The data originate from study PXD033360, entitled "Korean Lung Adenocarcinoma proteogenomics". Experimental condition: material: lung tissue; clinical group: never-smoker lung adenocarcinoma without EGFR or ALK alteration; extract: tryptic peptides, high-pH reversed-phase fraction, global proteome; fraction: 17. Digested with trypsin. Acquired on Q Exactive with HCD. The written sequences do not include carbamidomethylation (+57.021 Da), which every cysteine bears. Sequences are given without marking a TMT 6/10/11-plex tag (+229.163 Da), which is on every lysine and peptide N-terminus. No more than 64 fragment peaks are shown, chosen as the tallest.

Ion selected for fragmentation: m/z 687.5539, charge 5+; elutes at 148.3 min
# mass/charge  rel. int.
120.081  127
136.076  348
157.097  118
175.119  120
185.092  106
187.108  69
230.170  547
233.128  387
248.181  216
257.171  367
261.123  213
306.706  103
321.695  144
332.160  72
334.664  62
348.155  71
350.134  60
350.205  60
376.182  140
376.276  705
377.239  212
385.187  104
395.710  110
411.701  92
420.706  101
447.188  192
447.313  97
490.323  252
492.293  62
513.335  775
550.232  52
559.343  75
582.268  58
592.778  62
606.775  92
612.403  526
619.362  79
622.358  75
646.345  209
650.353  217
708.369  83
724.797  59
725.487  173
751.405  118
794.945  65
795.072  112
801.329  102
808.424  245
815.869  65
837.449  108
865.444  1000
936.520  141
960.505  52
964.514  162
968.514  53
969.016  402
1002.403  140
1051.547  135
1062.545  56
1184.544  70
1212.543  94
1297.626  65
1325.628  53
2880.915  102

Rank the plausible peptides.
FLCTGGVSPYADPNTCRGDSGGPLIVHK
Reliability: 99%

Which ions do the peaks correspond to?
376.276 = y1, 513.335 = y2, 257.171 = y2(2+), 612.403 = y3, 306.706 = y3(2+), 725.487 = y4, 969.016 = y16(2+), 646.345 = y16(3+), 708.369 = y18(3+), 795.072 = y20(3+), 377.239 = b1, 490.323 = b2, 650.353 = b3, 751.405 = b4, 808.424 = b5, 865.444 = b6, 964.514 = b7, 1051.547 = b8, 960.505 = y16-NH3(2+), 1212.543 = b21-H2O(2+), 622.358 = a3, 837.449 = a6, 936.520 = a7, 157.097 = internal GV, 185.092 = internal SP, 187.108 = internal VS, 233.128 = internal PY-CO, 261.123 = internal PY, 332.160 = internal PYA, 348.155 = internal SPY, 350.134 = internal YAD, 447.188 = internal PYAD, 120.081 = immonium F, 136.076 = immonium Y, 230.170 = cleaved tag

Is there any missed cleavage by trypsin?
1 altogether: after R17.

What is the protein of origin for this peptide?
Complement factor B (CFB, P00751), residues 680 to 707.

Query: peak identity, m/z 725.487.
At m/z 725.487 the ion is y4, which denotes the last 4 residues (IVHK), charge 1+.